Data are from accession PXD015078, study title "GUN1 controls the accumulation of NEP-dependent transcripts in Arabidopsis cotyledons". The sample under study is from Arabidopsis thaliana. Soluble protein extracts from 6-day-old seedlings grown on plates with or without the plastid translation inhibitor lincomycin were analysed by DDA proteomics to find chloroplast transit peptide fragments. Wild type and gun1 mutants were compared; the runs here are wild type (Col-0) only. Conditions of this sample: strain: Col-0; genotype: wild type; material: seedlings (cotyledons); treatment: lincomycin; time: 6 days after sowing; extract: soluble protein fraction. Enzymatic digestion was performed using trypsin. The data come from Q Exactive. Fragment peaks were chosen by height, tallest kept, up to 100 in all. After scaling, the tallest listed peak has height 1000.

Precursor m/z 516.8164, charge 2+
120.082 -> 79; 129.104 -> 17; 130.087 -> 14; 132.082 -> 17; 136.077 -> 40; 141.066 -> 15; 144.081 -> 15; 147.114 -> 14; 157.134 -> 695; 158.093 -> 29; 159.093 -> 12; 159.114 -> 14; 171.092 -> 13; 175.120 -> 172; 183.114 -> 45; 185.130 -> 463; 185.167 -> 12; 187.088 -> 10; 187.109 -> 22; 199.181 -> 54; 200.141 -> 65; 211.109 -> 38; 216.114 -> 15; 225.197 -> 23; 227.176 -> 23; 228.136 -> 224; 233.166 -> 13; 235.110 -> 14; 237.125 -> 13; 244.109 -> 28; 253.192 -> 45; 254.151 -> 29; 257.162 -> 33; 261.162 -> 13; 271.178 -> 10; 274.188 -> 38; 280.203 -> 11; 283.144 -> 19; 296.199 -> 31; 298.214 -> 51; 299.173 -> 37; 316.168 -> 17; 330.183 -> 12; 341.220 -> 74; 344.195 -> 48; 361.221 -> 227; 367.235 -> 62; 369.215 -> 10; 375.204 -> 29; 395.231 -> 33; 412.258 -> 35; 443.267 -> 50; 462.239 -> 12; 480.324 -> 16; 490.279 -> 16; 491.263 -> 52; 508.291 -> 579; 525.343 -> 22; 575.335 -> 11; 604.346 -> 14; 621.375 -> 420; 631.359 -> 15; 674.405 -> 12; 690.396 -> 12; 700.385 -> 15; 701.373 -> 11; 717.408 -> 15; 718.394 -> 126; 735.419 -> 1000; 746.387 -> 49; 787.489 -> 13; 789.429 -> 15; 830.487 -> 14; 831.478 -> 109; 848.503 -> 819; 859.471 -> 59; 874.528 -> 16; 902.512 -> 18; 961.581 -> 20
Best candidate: ALLNLFSVR
Match confidence: weak
Other candidates: ALINLFSVR (weak)
The I/L forms fit the peaks equally well.
Labelled peaks (first sequence): 120.08 immonium F, 157.13 a2+, 158.09 y1-NH3+, 159.11 int. SV-CO, 175.12 y1+, 185.13 b2+, 187.11 int. SV, 199.18 int. LL-CO, 200.14 int. LN-CO, 227.18 int. LL, 228.14 int. LN, 233.17 int. LF-CO, 235.11 int. FS, 257.16 y2-NH3+, 261.16 int. LF, 274.19 y2+, 280.20 b3-H2O+, 298.21 b3+, 341.22 int. LLN, 344.20 y3-NH3+, 361.22 y3+, 375.20 int. NLF, 395.23 b4-NH3+, 412.26 b4+, 462.24 int. NLFS, 490.28 y4-H2O+, 491.26 y4-NH3+, 508.29 y4+, 525.34 b5+, 604.35 y5-NH3+, 621.38 y5+, 717.41 y6-H2O+, 718.39 y6-NH3+, 735.42 y6+, 830.49 y7-H2O+, 831.48 y7-NH3+, 848.50 y7+, 961.58 y8+